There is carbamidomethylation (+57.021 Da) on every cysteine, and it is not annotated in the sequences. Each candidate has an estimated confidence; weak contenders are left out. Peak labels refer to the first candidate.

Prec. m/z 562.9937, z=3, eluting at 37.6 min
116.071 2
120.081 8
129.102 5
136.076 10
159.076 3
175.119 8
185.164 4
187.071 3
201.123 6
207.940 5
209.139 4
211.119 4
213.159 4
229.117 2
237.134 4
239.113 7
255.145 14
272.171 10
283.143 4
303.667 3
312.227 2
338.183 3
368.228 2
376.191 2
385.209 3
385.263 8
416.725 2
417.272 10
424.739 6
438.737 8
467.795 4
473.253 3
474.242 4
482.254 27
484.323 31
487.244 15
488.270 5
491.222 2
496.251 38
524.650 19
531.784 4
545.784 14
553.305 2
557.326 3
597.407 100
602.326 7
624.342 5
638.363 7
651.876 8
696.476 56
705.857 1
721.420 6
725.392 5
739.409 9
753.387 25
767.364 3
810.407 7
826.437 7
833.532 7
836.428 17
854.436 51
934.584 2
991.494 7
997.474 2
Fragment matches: y1 +R = 175.119; y2 +P = 272.171; y4 +VI = 484.323; y5 +L = 597.407; y6 +V = 696.476; y7 +H = 833.532; y7^2 = 417.272; y8 +T = 934.584; y8^2 = 467.795; y12^2 = 651.876; y14^3 +IR = 524.650; b2 +DI = 229.117; b5 +RPA = 553.305; b6 +A = 624.342; b7 +E = 753.387; b8 +T = 854.436; b9 +H = 991.494; b9^2 = 496.251; b10^2 +V = 545.784; b11^2 +L = 602.326; y2-NH3 = 255.145; y3-NH3 = 368.228; y13-NH3^2 = 721.420; b8-H2O = 836.428; b9-H2O^2 = 487.244; a2 = 201.123; a7 = 725.392; a8 = 826.437; internal VL-CO = 185.164; internal HV-CO = 209.139; internal TH-CO = 211.119; internal VL = 213.159; internal HV = 237.134; internal TH = 239.113; internal VLV = 312.227; internal THV = 338.183
Candidates, best first:
1) DIRPAAETHVLVIPR, 99%
Modified residues: none | Precursor error: +0.9 ppm | Share of listed intensity explained: 77% | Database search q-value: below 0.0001 | Measured neutral mass: 1685.959 Da | Stretches of unproven order: P4-A5, V12-I13

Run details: organism=Burkholderia sp. H5.7(2011). Digested with trypsin. Run on Q Exactive.